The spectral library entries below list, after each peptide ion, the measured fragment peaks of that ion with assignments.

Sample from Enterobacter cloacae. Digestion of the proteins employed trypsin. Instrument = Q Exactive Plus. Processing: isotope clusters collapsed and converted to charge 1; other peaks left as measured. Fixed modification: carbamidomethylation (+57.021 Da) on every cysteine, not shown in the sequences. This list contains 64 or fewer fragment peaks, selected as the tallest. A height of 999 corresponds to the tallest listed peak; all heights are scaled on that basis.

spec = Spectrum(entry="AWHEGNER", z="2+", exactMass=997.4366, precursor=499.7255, data=[(70.066,13),(70.366,14),(99.056,87),(101.072,25),(110.072,270,"Imm-H"),(112.087,14,"Imm-R-NH3"),(130.065,17),(132.081,60),(138.067,17),(159.092,17,"Imm-W"),(175.119,65,"y(1)"),(187.087,68),(230.129,102,"a(2)"),(239.115,21,"internal HE-CO"),(248.115,31),(249.098,15,"internal HE-H2O"),(257.124,17),(258.125,62,"b(2)"),(267.110,61,"internal HE"),(276.167,101),(324.147,17,"internal WH"),(377.173,14,"b(3)-H2O"),(395.184,67,"b(3)"),(475.228,194,"y(4)"),(488.247,12),(489.251,36),(567.216,14),(586.258,22,"y(5)-H2O"),(604.270,335,"y(5)"),(626.309,12),(627.313,30),(705.307,35),(723.316,18,"y(6)-H2O"),(724.300,18,"y(6)-NH3"),(741.329,999,"y(6)"),(910.383,86,"y(7)-NH3"),(927.408,70,"y(7)"),(963.409,38),(998.447,91,"precursor")])
Reliability: very strong, 99%

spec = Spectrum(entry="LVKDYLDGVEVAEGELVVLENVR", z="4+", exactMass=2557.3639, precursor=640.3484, data=[(185.165,107,"a(2)"),(187.071,45,"internal EG"),(199.181,55),(201.087,60,"internal AE"),(201.124,46,"internal LD-CO"),(213.160,69,"b(2)"),(227.176,34),(229.118,40,"internal LD"),(245.129,33),(258.108,50,"internal AEG"),(284.196,56),(298.104,28,"internal EGE-H2O"),(300.155,86,"internal EVA"),(316.113,44,"internal EGE"),(358.214,29),(387.151,38,"internal AEGE"),(388.231,149,"y(3)"),(399.223,32,"internal VEVA"),(411.185,38),(429.198,31,"internal EVAE"),(429.250,38),(500.238,49),(517.274,485,"y(4)"),(520.278,34,"internal KDYL"),(528.326,43),(566.799,36,"b(10)²⁺"),(599.296,41),(613.328,28,"y(5)-NH3"),(615.262,27),(619.342,46,"b(5)"),(630.358,755,"y(5)"),(635.308,49),(692.327,82),(712.434,40),(719.371,41),(729.427,999,"y(6)"),(765.368,48),(791.396,74),(809.400,31,"b(15)²⁺"),(819.417,165),(825.528,46),(828.496,375,"y(7)"),(845.396,71),(847.457,65,"b(7)"),(862.421,375),(904.480,221,"b(8)"),(920.440,57),(933.461,35),(941.580,140,"y(8)"),(957.544,33),(975.555,52,"a(9)"),(993.468,42),(994.459,29),(1003.547,120,"b(9)"),(1019.508,34),(1127.642,95,"y(10)"),(1132.591,174,"b(10)"),(1163.573,40),(1231.657,96,"b(11)"),(1256.691,39,"y(11)"),(1302.701,28,"b(12)"),(1327.725,32,"y(12)"),(1488.764,51,"b(14)"),(1617.810,41,"b(15)")])
Reliability: very strong, 99%

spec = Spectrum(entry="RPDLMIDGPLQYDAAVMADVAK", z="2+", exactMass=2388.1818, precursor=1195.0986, data=[(175.119,12),(218.150,33,"y(2)"),(253.177,11),(254.162,30,"b(2)"),(317.219,30,"y(3)"),(369.189,36,"b(3)"),(432.251,23,"y(4)"),(452.253,11),(503.286,29,"y(5)"),(553.302,14),(634.327,45,"y(6)"),(716.340,10),(726.405,20,"b(6)"),(784.364,13),(787.383,10),(788.371,12),(841.424,275,"b(7)"),(848.350,28),(859.408,21),(869.445,30,"b(16)-H2O²⁺"),(875.463,40,"y(9)"),(898.447,20,"b(8)"),(958.467,14),(968.478,11),(990.498,10,"y(10)"),(1012.501,12),(1029.516,18),(1030.499,11),(1032.480,35),(1108.586,24,"b(10)"),(1114.580,125),(1152.572,16),(1160.561,15),(1178.578,268),(1185.623,35),(1186.606,42),(1216.577,11),(1236.638,17,"b(11)"),(1237.632,25,"b(11) isotope"),(1249.616,107),(1362.698,33),(1369.736,30),(1399.702,19,"b(12)"),(1433.741,59),(1514.734,117,"b(13)"),(1532.799,13),(1548.778,144,"y(15)"),(1585.771,85,"b(14)"),(1638.793,18,"b(15)-H2O"),(1656.809,122,"b(15)"),(1755.870,55,"b(16)"),(1755.884,73),(1857.964,22),(1887.903,17),(2021.987,13),(2072.961,12,"b(19)"),(2073.996,41),(2173.050,13),(2373.190,73),(2390.193,999)])
Reliability: very strong, 99%

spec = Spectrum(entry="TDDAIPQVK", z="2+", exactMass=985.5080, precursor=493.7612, data=[(70.066,219,"Imm-P"),(70.304,34),(72.082,260,"Imm-V"),(74.061,347,"a(1)"),(84.045,136,"Imm-Q-NH3"),(84.082,166,"Imm-K-NH3"),(86.097,622,"Imm-L/I"),(87.056,54),(101.071,107,"Imm-Q"),(102.055,54),(110.072,136),(112.088,25),(115.087,44),(120.081,124),(127.087,91),(129.066,102),(129.103,175,"y(1)-H2O"),(130.087,72,"y(1)-NH3"),(136.076,94),(143.119,99),(145.061,26),(145.097,42),(147.113,125,"y(1)"),(155.082,24),(157.134,32),(158.093,28),(171.077,256),(171.113,38),(173.056,32),(175.119,124),(183.150,33,"internal IP-CO"),(187.072,26,"internal DA"),(189.087,231,"a(2)"),(197.129,35),(201.124,51),(210.026,45),(211.144,25,"internal IP"),(215.140,42),(217.082,284,"b(2)"),(218.151,26),(226.119,234,"internal PQ"),(244.165,28),(246.181,96,"y(2)"),(302.100,49,"internal DDA"),(314.099,40,"b(3)-H2O"),(315.113,28),(325.187,195,"internal PQV"),(332.110,241,"b(3)"),(357.141,35),(357.214,23,"y(3)-NH3"),(361.691,54),(374.241,40,"y(3)"),(375.153,33,"a(4)"),(385.137,44,"b(4)-H2O"),(403.147,149,"b(4)"),(436.258,30),(471.294,999,"y(4)"),(476.197,45),(563.279,31),(584.379,133,"y(5)"),(655.409,160,"y(6)"),(722.369,55),(770.443,205,"y(7)"),(885.463,75,"y(8)")])
Reliability: very strong, 99%

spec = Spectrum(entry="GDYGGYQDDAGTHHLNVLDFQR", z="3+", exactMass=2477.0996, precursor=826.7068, data=[(175.119,71,"y(1)"),(187.072,146,"internal DA"),(193.097,58,"internal YG-CO"),(199.181,115),(212.103,50,"internal AGT-H2O"),(221.092,87,"internal YG"),(227.175,107),(230.114,151,"internal AGT"),(251.102,46),(270.109,43),(278.113,89,"internal YGG"),(288.120,41),(294.181,120),(298.212,64),(336.118,69,"b(3)"),(393.141,51,"b(4)"),(398.168,48),(405.215,40),(413.182,63),(422.164,42,"a(5)"),(450.160,66,"b(5)"),(450.247,296,"y(3)"),(532.273,49),(565.275,80,"y(4)"),(586.291,107),(613.221,45,"b(6)"),(678.359,108,"y(5)"),(777.431,68,"y(6)"),(891.470,276,"y(7)"),(901.411,136),(902.399,65),(948.440,51),(1004.555,241,"y(8)"),(1015.972,55),(1019.490,43),(1063.496,72,"y(19)-NH3²⁺"),(1086.487,227),(1141.613,367,"y(9)"),(1153.537,55,"y(20)²⁺"),(1191.528,155),(1249.554,72),(1278.669,210,"y(10)"),(1306.577,93),(1354.597,70),(1389.611,224),(1425.633,138),(1436.744,168,"y(12)"),(1490.663,70),(1507.778,413,"y(13)"),(1622.806,321,"y(14)"),(1719.808,60,"y(15)-H2O"),(1737.831,619,"y(15)"),(1830.820,93),(1847.879,70,"y(16)-H2O"),(1848.866,678,"y(16)-NH3"),(1865.890,394,"y(16)"),(1915.847,47),(1942.874,47),(2028.950,271,"y(17)"),(2068.951,86,"y(18)-NH3"),(2085.975,579,"y(18)"),(2126.987,45),(2142.990,999,"y(19)"),(2306.067,92,"y(20)")])
Reliability: very strong, 99%